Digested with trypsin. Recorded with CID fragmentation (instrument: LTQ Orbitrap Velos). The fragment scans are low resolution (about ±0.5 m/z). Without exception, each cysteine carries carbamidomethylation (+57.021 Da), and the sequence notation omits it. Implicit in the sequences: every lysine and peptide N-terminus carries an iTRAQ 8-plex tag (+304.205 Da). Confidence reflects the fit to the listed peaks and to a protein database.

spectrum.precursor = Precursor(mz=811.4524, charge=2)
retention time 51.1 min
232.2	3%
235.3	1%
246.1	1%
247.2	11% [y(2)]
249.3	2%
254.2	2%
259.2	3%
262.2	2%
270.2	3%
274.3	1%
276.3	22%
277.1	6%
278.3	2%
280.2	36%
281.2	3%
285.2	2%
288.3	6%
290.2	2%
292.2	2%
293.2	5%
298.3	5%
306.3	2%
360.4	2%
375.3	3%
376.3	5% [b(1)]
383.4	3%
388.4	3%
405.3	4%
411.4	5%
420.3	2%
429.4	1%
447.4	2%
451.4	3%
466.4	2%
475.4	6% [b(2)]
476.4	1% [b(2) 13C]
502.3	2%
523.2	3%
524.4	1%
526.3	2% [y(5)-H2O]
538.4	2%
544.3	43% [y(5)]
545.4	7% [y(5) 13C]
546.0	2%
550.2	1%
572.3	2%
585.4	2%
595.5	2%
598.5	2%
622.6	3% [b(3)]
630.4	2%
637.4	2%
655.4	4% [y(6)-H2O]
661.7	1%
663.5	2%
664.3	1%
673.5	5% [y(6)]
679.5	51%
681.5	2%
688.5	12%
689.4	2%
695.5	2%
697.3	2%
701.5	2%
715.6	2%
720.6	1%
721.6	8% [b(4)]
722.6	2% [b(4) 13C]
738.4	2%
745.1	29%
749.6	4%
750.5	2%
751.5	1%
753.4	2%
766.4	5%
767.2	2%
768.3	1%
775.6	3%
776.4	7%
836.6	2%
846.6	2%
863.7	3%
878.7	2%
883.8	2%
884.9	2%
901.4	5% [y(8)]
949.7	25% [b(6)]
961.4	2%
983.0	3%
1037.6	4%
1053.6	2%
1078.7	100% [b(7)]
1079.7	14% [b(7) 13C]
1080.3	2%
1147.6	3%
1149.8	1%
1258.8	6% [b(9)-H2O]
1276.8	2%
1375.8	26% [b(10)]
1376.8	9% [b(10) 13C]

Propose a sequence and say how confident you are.
AVFVDLEPTVID - near certain, 99%

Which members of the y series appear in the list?
y2, y5, y6 and y8.

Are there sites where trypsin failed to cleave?
Missed cleavages: none.

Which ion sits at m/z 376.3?
The signal at m/z 376.3 is annotated b(1): the first residue (A), charge 1+.